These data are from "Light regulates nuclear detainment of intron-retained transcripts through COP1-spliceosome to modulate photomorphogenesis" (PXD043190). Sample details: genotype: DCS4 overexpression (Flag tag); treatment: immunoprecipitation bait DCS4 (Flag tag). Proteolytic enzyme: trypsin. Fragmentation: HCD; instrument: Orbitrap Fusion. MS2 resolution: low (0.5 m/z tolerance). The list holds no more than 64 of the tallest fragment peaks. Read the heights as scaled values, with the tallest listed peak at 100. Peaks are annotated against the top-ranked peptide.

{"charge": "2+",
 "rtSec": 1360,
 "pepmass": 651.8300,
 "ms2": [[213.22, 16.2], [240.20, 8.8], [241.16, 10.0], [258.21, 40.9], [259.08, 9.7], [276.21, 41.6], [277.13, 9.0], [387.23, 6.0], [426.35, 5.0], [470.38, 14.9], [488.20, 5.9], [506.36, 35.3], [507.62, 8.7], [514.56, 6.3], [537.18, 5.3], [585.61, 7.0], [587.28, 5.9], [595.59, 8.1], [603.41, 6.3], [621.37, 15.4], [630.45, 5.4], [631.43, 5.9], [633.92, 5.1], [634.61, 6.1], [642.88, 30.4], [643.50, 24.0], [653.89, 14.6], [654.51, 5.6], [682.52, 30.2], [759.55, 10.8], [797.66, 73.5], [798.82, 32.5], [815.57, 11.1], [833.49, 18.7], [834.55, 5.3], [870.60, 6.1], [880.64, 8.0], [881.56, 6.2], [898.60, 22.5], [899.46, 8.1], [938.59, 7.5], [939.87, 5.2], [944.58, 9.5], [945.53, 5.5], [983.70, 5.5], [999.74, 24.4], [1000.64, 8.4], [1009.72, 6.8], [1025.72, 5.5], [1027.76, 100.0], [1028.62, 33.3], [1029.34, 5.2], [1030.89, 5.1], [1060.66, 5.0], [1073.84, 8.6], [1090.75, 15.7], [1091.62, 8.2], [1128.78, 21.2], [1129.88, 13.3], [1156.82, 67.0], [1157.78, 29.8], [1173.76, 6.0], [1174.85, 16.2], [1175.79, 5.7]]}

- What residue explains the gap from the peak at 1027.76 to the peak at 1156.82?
  gap=129.06; residue=glutamate (E); residue mass=129.04

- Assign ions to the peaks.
  213.22 = b2 | 276.21 = y2 | 387.23 = y3-H2O | 470.38 = b4 | 506.36 = y4 | 595.59 = y10^2 | 603.41 = y5-H2O | 621.37 = y5 | 642.88 = parent-H2O^2 | 654.51 = a6 | 682.52 = b6 | 797.66 = b7 | 798.82 = b7 M+1 | 833.49 = y7 | 834.55 = y7 M+1 | 870.60 = a8 | 880.64 = b8-H2O | 898.60 = b8 | 899.46 = b8 M+1 | 1009.72 = b9-H2O | 1027.76 = b9 | 1028.62 = b9 M+1 | 1090.75 = y9 | 1091.62 = y9 M+1 | 1156.82 = b10 | 1157.78 = b10 M+1

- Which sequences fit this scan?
  LVTRPDDTEEK, 0.99

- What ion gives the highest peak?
  The ion b9 accounts for m/z 1027.76: the first 9 residues (LVTRPDDTE), charge 1+.

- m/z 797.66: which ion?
  m/z 797.66 represents b7, namely the first 7 residues (LVTRPDD), charge 1+.

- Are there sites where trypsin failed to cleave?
  Zero.